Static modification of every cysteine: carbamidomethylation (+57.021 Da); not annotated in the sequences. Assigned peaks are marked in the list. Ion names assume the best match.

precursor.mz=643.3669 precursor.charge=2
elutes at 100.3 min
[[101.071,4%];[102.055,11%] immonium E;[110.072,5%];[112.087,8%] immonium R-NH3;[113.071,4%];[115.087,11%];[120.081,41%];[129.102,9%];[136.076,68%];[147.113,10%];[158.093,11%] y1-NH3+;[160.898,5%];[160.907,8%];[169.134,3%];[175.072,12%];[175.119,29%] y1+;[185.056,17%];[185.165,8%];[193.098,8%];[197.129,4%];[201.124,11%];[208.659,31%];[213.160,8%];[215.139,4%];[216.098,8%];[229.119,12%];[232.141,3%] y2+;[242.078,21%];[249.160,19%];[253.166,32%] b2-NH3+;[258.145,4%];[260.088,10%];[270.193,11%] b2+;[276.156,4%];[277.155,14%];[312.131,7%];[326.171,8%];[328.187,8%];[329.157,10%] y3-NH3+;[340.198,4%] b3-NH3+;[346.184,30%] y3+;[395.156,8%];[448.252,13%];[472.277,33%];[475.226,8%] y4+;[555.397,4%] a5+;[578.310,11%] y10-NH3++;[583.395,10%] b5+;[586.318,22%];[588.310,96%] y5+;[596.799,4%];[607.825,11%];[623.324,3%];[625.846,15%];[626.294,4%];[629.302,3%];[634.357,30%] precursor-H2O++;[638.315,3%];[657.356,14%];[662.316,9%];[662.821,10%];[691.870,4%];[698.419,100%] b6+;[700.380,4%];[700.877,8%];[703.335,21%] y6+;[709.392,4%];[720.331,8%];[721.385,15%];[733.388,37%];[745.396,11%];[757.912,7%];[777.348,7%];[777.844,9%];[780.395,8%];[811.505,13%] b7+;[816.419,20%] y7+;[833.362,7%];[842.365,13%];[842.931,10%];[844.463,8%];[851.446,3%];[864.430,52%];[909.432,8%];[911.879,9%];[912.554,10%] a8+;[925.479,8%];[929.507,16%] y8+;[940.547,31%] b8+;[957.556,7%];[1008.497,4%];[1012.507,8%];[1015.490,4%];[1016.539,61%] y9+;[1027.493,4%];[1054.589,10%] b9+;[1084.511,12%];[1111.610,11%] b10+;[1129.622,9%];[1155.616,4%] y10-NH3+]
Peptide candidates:
1. LRSLLDLENGR: 99%
Modifications: none
Molecular formula: C54H96N18O18
Theoretical neutral mass: 1284.7150 Da
Error: +3.3 ppm
Matched intensity: 42%
Cleavages seen: 9 of 10
Organism: Homo sapiens

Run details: The biological material was derived from Homo sapiens. Sample details: material: stimulated saliva; extract: LysC and trypsin digest; method: nano-LC C18 reversed phase, Q Exactive HF, top12 DDA HCD. The digest was prepared with trypsin. How were the ions fragmented? By HCD.